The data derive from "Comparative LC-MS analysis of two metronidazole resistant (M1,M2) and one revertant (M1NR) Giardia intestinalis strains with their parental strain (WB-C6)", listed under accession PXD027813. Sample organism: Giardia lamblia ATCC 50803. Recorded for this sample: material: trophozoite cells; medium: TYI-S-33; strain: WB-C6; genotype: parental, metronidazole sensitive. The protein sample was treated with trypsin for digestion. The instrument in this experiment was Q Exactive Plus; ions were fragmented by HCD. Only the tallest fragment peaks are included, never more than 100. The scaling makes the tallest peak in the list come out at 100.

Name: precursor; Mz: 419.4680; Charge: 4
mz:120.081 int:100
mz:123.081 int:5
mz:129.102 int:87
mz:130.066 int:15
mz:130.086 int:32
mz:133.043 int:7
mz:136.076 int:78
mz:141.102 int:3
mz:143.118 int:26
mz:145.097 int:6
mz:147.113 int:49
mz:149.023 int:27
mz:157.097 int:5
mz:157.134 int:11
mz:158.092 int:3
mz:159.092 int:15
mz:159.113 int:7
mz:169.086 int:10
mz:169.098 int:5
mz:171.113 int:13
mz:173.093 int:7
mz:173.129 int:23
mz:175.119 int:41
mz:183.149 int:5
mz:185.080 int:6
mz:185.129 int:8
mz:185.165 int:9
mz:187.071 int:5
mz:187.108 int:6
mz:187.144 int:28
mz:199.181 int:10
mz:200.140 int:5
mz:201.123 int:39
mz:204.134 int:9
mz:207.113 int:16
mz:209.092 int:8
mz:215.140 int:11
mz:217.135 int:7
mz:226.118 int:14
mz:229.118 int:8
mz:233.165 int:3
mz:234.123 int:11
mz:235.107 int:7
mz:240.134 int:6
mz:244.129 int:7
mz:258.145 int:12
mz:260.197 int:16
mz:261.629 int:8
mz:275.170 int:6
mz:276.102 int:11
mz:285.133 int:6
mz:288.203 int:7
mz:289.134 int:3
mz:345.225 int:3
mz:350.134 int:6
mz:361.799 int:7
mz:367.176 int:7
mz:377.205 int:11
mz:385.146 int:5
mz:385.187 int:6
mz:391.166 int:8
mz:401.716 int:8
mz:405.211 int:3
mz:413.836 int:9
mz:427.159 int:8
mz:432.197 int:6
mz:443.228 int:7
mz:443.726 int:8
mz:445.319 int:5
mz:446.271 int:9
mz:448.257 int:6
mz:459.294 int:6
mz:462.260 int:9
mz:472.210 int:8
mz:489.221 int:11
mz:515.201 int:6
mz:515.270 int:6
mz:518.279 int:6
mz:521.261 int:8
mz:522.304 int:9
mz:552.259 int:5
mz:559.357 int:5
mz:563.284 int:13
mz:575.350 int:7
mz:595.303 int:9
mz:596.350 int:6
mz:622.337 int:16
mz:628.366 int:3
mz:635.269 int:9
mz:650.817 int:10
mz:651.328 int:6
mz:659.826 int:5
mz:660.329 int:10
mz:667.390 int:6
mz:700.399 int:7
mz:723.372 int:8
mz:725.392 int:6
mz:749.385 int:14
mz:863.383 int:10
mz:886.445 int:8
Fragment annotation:
m/z 147.113: y1 +K
m/z 377.205: y3 +TE
m/z 563.284: y4 +W
m/z 749.385: y6 +SV
m/z 886.445: y7 +H
m/z 443.726: y7^2+
m/z 595.303: y10^2+ +GVF
m/z 659.826: y11^2+ +E
m/z 521.261: y13^3+ +DK
m/z 229.118: b2 +ID
m/z 129.102: y1-H2O
m/z 130.086: y1-NH3
m/z 258.145: y2-H2O
m/z 650.817: y11-H2O^2+
m/z 201.123: a2
m/z 120.081: Imm-F
m/z 159.092: Imm-W
Best hit: IDKEGVFHSVWTEK (0.99)
PTMs: none
Formula: C77H115N19O23
Monoisotopic mass: 1673.8413 Da
Precursor mass error: +0.9 ppm
Backbone bonds with an ion: 9 of 13
From protein: 6-phosphogluconate dehydrogenase, decarboxylating (GL50803_0014759, A8BWM8)
Protein's organism: Giardia intestinalis
Neutral mass: 1673.843 Da